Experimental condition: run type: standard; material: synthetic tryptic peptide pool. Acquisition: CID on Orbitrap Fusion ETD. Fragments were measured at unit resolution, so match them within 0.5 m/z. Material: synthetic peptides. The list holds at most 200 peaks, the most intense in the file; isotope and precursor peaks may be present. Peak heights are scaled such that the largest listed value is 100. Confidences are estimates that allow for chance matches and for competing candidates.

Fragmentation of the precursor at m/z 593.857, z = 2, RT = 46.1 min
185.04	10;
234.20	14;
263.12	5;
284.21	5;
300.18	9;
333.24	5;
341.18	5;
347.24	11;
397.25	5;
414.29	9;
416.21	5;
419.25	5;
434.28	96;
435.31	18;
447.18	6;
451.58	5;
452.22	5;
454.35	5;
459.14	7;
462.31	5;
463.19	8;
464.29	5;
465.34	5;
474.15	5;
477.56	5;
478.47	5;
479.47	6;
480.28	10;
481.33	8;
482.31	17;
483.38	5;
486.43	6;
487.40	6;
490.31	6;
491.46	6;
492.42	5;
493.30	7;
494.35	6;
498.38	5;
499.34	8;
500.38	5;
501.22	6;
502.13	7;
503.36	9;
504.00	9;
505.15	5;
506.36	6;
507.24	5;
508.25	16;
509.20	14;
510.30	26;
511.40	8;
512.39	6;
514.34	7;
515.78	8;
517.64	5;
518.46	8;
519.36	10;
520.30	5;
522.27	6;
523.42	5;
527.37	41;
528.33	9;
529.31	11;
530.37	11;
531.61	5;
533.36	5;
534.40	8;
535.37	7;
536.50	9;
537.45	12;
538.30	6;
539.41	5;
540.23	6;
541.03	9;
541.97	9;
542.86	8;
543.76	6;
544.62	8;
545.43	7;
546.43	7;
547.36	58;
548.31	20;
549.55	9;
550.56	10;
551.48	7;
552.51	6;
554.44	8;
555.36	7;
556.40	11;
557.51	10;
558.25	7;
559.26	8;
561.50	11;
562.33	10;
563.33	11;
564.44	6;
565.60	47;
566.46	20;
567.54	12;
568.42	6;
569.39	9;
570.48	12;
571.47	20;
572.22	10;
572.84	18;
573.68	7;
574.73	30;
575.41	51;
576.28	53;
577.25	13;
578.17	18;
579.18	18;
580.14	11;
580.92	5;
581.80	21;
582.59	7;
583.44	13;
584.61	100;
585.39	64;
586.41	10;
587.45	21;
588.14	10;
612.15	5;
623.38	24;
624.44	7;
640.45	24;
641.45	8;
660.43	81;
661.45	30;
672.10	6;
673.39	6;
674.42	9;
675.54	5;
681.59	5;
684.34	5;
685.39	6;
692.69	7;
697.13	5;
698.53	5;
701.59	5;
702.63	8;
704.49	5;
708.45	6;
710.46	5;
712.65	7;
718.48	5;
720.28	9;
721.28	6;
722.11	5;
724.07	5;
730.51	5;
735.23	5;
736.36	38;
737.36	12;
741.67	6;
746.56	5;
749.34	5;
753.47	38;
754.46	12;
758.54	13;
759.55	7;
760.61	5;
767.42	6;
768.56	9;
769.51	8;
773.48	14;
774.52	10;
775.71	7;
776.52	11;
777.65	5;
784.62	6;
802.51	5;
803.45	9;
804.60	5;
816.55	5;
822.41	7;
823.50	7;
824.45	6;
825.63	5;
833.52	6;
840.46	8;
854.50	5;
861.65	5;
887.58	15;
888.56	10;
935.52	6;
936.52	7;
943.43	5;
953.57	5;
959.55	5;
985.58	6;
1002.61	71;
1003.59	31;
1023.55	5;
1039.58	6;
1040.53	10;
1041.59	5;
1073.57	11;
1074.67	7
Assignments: 234.20 y2 +SK, 347.24 y3 +L, 434.28 y4 +S, 547.36 y5 +I, 660.43 y6 +L, 773.48 y7 +L, 887.58 y8 +N, 1002.61 y9 +D, 1073.57 y10 +A, 537.45 y10++, 185.04 b2 +LA, 300.18 b3 +D, 414.29 b4 +N, 527.37 b5 +L, 640.45 b6 +L, 753.47 b7 +I, 840.46 b8 +S, 953.57 b9 +L, 1040.53 b10 +S, 529.31 y5-H2O, 985.58 y9-NH3, 397.25 b4-NH3, 510.30 b5-NH3, 623.38 b6-NH3, 936.52 b9-NH3, 1023.55 b10-NH3, 584.61 p-H2O++, 435.31 y4 13C, 511.40 b5-NH3 13C, 528.33 b5 13C, 548.31 y5 13C, 624.44 b6-NH3 13C, 641.45 b6 13C, 661.45 y6 13C, 754.46 b7 13C, 888.56 y8 13C, 1003.59 y9 13C, 1041.59 b10 13C, 1074.67 y10 13C
Assignment: LADNLLISLSK (prob. 99%)
Formula: C53H95N13O17
Calculated monoisotopic mass: 1185.6969 Da
Backbone bonds with an ion: 10 of 10
Observed mass: 1185.699 Da
Specificity: one end was not made by the enzyme
Stretches of unproven order: none